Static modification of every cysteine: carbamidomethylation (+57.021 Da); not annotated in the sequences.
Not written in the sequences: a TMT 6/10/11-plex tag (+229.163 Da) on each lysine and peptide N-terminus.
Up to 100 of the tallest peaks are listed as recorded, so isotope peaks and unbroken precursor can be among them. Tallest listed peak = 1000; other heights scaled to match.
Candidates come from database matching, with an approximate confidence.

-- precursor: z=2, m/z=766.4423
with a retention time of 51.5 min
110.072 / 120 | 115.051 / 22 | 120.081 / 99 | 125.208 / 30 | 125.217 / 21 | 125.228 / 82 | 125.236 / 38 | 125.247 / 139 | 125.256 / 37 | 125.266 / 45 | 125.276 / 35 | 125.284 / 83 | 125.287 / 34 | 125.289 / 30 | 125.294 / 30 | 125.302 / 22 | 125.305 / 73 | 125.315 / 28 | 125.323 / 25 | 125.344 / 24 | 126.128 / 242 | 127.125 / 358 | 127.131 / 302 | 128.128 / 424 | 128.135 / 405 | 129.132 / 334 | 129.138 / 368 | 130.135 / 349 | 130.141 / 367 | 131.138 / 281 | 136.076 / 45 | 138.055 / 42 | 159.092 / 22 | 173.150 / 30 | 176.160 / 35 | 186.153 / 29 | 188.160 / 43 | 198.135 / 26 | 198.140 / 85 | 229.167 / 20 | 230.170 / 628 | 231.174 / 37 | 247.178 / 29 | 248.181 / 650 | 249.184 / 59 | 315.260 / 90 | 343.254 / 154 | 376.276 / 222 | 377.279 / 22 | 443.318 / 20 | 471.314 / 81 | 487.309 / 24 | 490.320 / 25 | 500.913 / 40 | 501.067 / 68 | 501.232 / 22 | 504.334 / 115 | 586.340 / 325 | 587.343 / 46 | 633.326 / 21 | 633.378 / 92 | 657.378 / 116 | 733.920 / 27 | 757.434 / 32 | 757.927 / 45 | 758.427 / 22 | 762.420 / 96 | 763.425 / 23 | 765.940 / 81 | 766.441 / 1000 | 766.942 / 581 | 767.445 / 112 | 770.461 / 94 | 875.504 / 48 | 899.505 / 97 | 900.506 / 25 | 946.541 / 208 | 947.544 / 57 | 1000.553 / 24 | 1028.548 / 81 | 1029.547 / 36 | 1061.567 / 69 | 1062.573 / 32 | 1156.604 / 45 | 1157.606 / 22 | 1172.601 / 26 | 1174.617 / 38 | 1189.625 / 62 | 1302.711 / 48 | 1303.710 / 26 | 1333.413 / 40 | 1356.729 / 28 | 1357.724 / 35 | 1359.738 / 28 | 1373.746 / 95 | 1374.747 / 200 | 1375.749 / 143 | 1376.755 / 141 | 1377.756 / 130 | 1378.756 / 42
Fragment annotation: y1 at 376.276, y2 at 504.334, y3 at 633.378, y4 at 762.420, y5 at 875.504, y6 at 946.541, y7 at 1061.567, y8 at 1189.625, b1 at 343.254, b2 at 471.314, b3 at 586.340, b4 at 657.378, b5 at 770.461, b6 at 899.505, b7 at 1028.548, b8 at 1156.604, y2-NH3 at 487.309, y8-NH3 at 1172.601, a1 at 315.260, a2 at 443.318, a7 at 1000.553, p-H2O++ at 757.434, p-NH3++ at 757.927, p++ at 766.441, cleaved tag at 230.170, reporter ion at 126.128, reporter ion at 127.125, reporter ion at 127.131, reporter ion at 128.128, reporter ion at 128.135, reporter ion at 129.132, reporter ion at 129.138, reporter ion at 130.135, reporter ion at 130.141, reporter ion at 131.138, cleaved tag isotope at 231.174, y1 isotope at 377.279, b3 isotope at 587.343, p-NH3++ isotope at 758.427, y4 isotope at 763.425, p++ isotope at 766.942, p++ 2nd isotope at 767.445, b6 isotope at 900.506, y6 isotope at 947.544, b7 isotope at 1029.547, y7 isotope at 1062.573, b8 isotope at 1157.606
Candidate sequences:
1) LQDALEEQK (prob. 99%)
Precursor error: +2.7 ppm
Intensity explained: 71%
Cleavages seen: 8 of 8
Organism: Gadus morhua

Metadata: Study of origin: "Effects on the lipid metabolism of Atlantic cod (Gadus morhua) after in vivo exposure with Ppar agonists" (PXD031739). The biological source of the sample is Gadus morhua. The sample: material: liver. Protease used: trypsin. How were the spectra acquired? On Q Exactive, using HCD.